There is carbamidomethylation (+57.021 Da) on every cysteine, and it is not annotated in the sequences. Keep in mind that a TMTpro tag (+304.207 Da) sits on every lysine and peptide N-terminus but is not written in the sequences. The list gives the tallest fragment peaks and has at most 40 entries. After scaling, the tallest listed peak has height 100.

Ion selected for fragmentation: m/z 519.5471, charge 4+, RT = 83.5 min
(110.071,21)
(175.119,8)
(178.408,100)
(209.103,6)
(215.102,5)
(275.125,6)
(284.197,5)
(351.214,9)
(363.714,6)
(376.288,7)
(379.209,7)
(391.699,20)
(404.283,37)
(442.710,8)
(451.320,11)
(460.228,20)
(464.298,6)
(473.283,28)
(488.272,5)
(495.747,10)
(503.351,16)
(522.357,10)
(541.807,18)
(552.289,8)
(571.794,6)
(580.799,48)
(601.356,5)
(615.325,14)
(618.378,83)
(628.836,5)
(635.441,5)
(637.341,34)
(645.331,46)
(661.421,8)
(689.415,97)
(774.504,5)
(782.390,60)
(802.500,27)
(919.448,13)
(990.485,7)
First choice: VVDAILGLAHHGN[+0.9840]GQLR (95%)
Mods: deamidation on N13
Mass error: -0.7 ppm
Explained intensity: 75%
Bonds covered: 13 of 16
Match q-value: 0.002
Source protein: Probable cysteine--tRNA ligase, mitochondrial (CARS2, Q9HA77)
Protein positions: 419-435
Species: Homo sapiens
Assigned peaks:
175.119: y1
473.283: y4
645.331: y6
782.390: y7
391.699: y7++
919.448: y8
460.228: y8++
990.485: y9
495.747: y9++
552.289: y10++
580.799: y11++
637.341: y12++
404.283: b1
503.351: b2
618.378: b3
689.415: b4
802.500: b5
376.288: a1
661.421: a4
774.504: a5
209.103: int. AH
215.102: int. VD
275.125: int. HH
284.197: int. ILG
379.209: int. GLAH
110.071: immonium H

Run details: The sample under study is from Homo sapiens. Recorded for this sample: strain: HCT116; material: cell lysate; extract: soluble fraction after 48-58 °C heat gradient; multiplexed treatments: water control, O-acetyl-ADP-ribose, ADP-ribose, nicotinamide, NAD, AMP (1 mM each). Proteolysis was carried out with trypsin. Recorded with HCD fragmentation (instrument: Orbitrap Fusion Lumos).